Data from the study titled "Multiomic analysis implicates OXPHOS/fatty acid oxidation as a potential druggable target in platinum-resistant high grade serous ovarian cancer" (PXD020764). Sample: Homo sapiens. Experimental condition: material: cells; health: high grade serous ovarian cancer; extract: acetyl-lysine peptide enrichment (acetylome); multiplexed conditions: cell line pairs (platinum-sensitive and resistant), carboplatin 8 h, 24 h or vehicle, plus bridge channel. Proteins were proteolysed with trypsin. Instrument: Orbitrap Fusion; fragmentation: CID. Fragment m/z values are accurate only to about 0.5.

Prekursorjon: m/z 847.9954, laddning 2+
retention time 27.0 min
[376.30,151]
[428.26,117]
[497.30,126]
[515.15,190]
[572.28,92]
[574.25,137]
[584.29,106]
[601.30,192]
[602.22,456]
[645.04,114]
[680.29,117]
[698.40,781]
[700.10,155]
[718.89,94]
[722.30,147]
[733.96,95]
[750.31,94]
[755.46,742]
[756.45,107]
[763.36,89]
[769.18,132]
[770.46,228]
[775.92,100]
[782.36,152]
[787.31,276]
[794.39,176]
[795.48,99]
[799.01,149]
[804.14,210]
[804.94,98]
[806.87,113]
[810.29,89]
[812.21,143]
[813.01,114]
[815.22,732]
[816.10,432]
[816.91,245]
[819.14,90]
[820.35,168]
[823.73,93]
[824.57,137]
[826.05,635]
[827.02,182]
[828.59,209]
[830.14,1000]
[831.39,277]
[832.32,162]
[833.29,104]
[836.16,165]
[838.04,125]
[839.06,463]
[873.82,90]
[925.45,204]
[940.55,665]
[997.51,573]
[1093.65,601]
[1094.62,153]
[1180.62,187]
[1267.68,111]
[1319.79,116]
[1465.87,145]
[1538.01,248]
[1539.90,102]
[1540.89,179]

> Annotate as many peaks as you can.
376.30  y1 +K[TMT6plex]
601.30  y3 +PQ
698.40  y4 +P
755.46  y5 +G
925.45  y6 +K[Acetyl]
1093.65  y8 +PA
1180.62  y9 +S
1267.68  y10 +S
428.26  b2 +[TMT6plex]-PT
515.15  b3 +S
602.22  b4 +S
770.46  b6 +PA
940.55  b7 +K[Acetyl]
997.51  b8 +G
1319.79  b11 +PPQ
680.29  y4-H2O
497.30  b3-H2O
574.25  a4
584.29  b4-H2O or y3-NH3
839.06  prec-H2O++
756.45  y5 isotope

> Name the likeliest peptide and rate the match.
[TMT6plex]-PTSSPAK[Acetyl]GPPQK[TMT6plex]
Assignment confidence: 99%

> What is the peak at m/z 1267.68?
At m/z 1267.68 the ion is y10, which denotes the last 10 residues (SSPAKGPPQK), charge 1+.

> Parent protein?
Treacle protein (TCOF1, Q13428), residues 580 to 591.

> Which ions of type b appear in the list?
b2, b3, b4, b6, b7, b8 and b11.